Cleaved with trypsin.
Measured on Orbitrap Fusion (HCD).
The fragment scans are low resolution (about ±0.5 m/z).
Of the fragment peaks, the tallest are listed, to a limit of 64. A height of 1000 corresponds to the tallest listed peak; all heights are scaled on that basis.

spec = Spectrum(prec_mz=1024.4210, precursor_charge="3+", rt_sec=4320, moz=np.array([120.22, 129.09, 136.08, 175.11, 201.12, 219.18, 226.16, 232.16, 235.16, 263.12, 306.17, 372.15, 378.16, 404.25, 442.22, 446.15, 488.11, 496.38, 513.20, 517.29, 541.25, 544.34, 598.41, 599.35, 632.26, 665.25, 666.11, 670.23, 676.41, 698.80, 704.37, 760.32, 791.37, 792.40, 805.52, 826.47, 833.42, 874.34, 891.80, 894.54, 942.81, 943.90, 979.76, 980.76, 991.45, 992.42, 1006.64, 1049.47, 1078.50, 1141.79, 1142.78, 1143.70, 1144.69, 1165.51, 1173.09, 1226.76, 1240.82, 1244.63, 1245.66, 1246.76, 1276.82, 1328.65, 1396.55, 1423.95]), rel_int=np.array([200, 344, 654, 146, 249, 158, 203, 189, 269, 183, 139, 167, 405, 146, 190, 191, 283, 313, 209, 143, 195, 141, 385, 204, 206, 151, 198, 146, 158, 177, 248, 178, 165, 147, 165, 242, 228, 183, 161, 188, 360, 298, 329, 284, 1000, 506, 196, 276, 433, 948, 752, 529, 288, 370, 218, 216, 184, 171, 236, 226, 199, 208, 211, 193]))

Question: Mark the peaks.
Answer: 120.22 (immonium F) | 136.08 (immonium Y) | 232.16 (y2) | 235.16 (a2) | 263.12 (b2) | 378.16 (b3) | 496.38 (y9^2) | 513.20 (a4) | 541.25 (b4) | 698.80 (b11^2) | 704.37 (y6) | 791.37 (y7) | 833.42 (b6) | 874.34 (y16^2) | 894.54 (y8) | 991.45 (y9) | 992.42 (y9 iso1) | 1049.47 (b8) | 1078.50 (y10) | 1165.51 (y11) | 1328.65 (y12) | 1396.55 (b11)

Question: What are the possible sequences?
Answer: VYDYYETDEM(ox)AFAEYSSPCSTDKQNV 99%

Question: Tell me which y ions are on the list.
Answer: y2, y6, y7, y8, y9, y10, y11, y12 and y16.

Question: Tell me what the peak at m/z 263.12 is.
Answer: mz=263.12; ion=b2; description=the first 2 residues (VY), charge 1+

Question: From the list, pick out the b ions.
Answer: b2, b3, b4, b6, b8 and b11.